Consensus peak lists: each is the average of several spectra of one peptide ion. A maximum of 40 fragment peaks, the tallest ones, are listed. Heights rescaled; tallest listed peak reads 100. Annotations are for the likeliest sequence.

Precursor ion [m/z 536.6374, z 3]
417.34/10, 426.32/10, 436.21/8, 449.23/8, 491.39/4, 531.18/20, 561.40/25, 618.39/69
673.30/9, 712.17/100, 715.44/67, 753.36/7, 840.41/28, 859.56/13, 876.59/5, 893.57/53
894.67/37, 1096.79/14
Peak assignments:
- y14(2+), 712.17
- y6, 618.39
- y7, 715.44
- b9, 893.57
- b9 M+1, 894.67
- y5, 561.40
- y11, 1096.79
- b9-NH3, 876.59
- y10-H2O(2+), 491.39
Best candidate: NAGIRPAVNPGISVSR
Assignment confidence: 0.90
Chemical formula: C68H118N24O21
Backbone bonds with an ion: 5 of 15
Protein: ATP synthase subunit alpha (atpA, P0ABB0)
Location: 361-376
Protein's organism: Escherichia coli
Residues whose order the peaks leave open: N1-A2, G3-R5, P6-N9, I12-R16

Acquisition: The biological source of the sample is Escherichia coli. The peptide ions were fragmented by HCD. Fragment tolerance: 0.5 m/z.